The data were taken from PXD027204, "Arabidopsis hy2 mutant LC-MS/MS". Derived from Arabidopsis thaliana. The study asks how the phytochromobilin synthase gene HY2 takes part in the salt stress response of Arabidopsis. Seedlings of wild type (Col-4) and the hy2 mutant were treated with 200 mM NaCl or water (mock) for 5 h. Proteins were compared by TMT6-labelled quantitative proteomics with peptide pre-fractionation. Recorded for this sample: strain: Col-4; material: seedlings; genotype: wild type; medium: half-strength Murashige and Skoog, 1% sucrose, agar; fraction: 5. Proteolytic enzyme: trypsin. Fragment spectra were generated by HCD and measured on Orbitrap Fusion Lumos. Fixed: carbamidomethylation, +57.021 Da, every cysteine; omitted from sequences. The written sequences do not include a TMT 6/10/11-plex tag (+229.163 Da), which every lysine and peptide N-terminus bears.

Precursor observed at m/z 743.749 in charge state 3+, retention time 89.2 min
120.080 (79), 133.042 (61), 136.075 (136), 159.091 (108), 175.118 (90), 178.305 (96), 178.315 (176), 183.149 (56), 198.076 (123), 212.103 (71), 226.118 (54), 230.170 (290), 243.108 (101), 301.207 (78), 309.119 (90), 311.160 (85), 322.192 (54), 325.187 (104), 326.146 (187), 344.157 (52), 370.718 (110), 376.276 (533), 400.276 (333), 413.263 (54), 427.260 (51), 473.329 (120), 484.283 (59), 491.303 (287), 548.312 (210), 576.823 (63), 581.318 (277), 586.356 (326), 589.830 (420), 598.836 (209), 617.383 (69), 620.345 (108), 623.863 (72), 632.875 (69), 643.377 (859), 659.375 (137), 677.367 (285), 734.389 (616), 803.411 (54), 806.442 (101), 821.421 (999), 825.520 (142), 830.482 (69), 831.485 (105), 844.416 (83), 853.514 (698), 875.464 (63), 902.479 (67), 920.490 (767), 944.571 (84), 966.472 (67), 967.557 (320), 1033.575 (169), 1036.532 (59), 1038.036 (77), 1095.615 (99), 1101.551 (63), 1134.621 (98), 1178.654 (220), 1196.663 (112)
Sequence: AVWGPLNQTIVSGGEDK
ID confidence: 99%
Also possible: -
Calculated mass: 2228.2207 Da
Intensity explained: 67%
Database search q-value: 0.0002
Precursor neutral mass: 2228.225 Da
Order not fixed by the main ion series: P5-L6
Matched peaks:
120.080 79 unassigned
133.042 61 unassigned
136.075 136 unassigned
159.091 108 immonium W
175.118 90 unassigned
178.305 96 unassigned
178.315 176 unassigned
183.149 56 unassigned
198.076 123 unassigned
212.103 71 unassigned
226.118 54 unassigned
230.170 290 cleaved tag
243.108 101 int NQ
301.207 78 b1
309.119 90 unassigned
311.160 85 unassigned
322.192 54 unassigned
325.187 104 int PLN
326.146 187 int NQT-18
344.157 52 int NQT
370.718 110 unassigned
376.276 533 y1
400.276 333 b2
413.263 54 unassigned
427.260 51 unassigned
473.329 120 unassigned
484.283 59 unassigned
491.303 287 y2
548.312 210 unassigned
576.823 63 unassigned
581.318 277 unassigned
586.356 326 b3
589.830 420 unassigned
598.836 209 unassigned
617.383 69 unassigned
620.345 108 y3
623.863 72 unassigned
632.875 69 unassigned
643.377 859 b4
659.375 137 unassigned
677.367 285 y4
734.389 616 y5
803.411 54 y6-18
806.442 101 unassigned
821.421 999 y6
825.520 142 a6
830.482 69 unassigned
831.485 105 unassigned
844.416 83 unassigned
853.514 698 b6
875.464 63 unassigned
902.479 67 y7-18
920.490 767 y7
944.571 84 unassigned
966.472 67 unassigned
967.557 320 b7
1033.575 169 y8
1036.532 59 unassigned
1038.036 77 unassigned
1095.615 99 b8
1101.551 63 unassigned
1134.621 98 y9
1178.654 220 b9-18
1196.663 112 b9
Probable second peptide in the scan: QIGMFCYSGLTPEQVDR, charge 3, m/z 744.03; its peaks: y1 at 175.118 | b4 at 659.375 | b5 at 806.442 | y7 at 844.416 | b6 at 966.472 | y10 at 1101.551